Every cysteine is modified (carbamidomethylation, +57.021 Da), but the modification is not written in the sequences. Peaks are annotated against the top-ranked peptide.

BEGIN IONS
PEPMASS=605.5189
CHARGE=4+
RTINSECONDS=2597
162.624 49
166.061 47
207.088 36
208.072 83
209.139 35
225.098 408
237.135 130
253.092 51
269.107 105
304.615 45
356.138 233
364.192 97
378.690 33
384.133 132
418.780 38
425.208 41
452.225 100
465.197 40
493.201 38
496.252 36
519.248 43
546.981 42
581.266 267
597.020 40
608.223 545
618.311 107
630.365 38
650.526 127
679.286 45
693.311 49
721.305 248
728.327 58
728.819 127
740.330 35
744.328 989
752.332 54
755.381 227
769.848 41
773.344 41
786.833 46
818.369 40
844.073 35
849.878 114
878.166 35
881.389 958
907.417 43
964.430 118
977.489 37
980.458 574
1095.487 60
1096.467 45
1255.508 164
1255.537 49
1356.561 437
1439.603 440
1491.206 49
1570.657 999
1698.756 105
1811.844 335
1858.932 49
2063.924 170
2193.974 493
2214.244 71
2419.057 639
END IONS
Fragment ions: 452.225 y3 +NYR, 581.266 y4 +E, 744.328 y5 +Y, 881.389 y6 +H, 980.458 y7 +V, 1095.487 y8 +D, 1255.508 y9 +C, 1356.561 y10 +T, 728.327 y11^2 +V, 1570.657 y12 +D, 1698.756 y13 +K, 849.878 y13^2, 1811.844 y14 +L, 2063.924 y16 +HD, 225.098 b2 +SH, 356.138 b3 +M, 493.201 b4 +H, 608.223 b5 +D, 304.615 b5^2, 721.305 b6 +L, 425.208 b7^2 +K, 964.430 b8 +D, 1439.603 b12, 769.848 b13^2 +V, 207.088 b2-H2O, 693.311 a6, 2419.057 parent, 209.139 VH-CO internal, 237.135 VH internal, 253.092 HD internal, 269.107 HM internal, 384.133 MHD internal
Proposed sequence: SHMHDLKDVTCDVHYENYR, 99%
Modifications: only the fixed ones | Formula: C102H151N31O34S2 | Error: -0.7 ppm | Matched intensity: 79% | Observed mass: 2418.046 Da

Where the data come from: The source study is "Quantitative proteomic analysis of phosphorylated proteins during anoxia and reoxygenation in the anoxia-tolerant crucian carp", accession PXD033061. Organism(s): Carassius carassius. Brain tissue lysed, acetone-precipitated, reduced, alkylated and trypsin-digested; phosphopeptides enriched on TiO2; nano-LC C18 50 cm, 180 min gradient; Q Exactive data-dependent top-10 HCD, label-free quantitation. Sample details: material: brain; extract: phosphopeptides (TiO2 enrichment). Peptides were produced with trypsin as the protease. Analysis was carried out on Q Exactive.